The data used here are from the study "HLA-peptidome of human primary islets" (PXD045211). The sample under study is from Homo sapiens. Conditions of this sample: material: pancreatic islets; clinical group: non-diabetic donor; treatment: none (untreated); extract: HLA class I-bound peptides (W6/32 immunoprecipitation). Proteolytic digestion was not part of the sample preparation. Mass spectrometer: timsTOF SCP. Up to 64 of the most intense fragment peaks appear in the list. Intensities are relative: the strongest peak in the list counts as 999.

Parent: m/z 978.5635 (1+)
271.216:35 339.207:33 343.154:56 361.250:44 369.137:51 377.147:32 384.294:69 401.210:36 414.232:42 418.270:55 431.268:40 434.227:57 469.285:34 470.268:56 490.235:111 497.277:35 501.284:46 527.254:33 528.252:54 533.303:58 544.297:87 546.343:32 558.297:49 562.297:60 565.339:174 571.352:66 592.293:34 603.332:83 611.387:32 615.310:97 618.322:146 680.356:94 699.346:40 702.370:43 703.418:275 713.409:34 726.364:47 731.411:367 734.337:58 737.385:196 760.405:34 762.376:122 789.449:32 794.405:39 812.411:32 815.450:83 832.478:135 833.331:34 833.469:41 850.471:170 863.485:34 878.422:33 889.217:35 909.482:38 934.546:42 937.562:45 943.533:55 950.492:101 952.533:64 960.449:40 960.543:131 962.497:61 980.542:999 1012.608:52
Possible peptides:
  KIGDFGLTK, 0.99
Modified residues: none; Theoretical neutral mass: 977.5546 Da; Error: +1.7 ppm; Bond coverage: 8 of 8; Observed mass: 977.556 Da
Explained peaks: 271.22: a3, 361.25: y3, 377.15: int GDFG, 414.23: b4, 418.27: y4, 544.30: b5-17, 565.34: y5, 618.32: b6, 680.36: y6, 703.42: a7, 713.41: b7-18, 731.41: b7, 737.39: y7, 815.45: b8-17, 832.48: b8, 833.47: y8-17, 850.47: y8, 960.54: prec-18